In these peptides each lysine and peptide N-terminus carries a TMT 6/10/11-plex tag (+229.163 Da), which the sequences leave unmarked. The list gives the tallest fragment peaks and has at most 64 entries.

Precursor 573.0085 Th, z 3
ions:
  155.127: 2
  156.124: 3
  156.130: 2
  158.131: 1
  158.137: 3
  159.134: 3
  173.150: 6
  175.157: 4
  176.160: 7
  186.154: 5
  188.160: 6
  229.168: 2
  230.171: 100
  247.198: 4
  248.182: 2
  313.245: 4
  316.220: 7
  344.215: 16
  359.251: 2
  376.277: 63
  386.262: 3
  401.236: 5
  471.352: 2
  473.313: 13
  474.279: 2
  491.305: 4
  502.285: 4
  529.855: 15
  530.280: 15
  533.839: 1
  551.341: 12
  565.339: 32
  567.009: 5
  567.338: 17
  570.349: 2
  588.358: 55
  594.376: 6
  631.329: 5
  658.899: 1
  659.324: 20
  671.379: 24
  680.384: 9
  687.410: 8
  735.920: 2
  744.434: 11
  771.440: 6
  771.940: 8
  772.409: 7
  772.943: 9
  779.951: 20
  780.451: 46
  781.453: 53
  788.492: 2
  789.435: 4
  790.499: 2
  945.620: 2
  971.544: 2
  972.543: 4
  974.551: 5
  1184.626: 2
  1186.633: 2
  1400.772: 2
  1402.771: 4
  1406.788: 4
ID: NGEEIKPDK 0.99
Modified residues: only the fixed ones; Formula: C67[13C]12H132N15[15N]3O23; Monoisotopic mass: 1716.0026 Da; Error: +0.6 ppm; Bonds covered: 8 of 8; Observed mass: 1716.004 Da; Order taken from the database: none
Ion assignments:
230.171,tag ion
316.220,a1
344.215,b1
359.251,y1-NH3
376.277,y1
401.236,b2
471.352,int IK
473.313,y4^2+
474.279,y2-NH3
491.305,y2
502.285,a3
529.855,y5^2+
530.280,b3
565.339,b6^2+
567.009,prec-H2O^3+
567.338,prec-NH3^3+
570.349,y3-H2O
588.358,y3
594.376,y6^2+
631.329,a4
658.899,y7^2+
659.324,b4
671.379,b8^2+
687.410,y8^2+
772.409,b5
945.620,y4

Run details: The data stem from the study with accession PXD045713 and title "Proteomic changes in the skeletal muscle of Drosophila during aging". Derived from Drosophila melanogaster. Experimental condition: run type: fraction series; strain: w1118; material: thorax (skeletal muscle), male; mixed conditions: age 1 week and 8 weeks; fraction: 7. Enzyme: trypsin. Instrument: Orbitrap Fusion, HCD.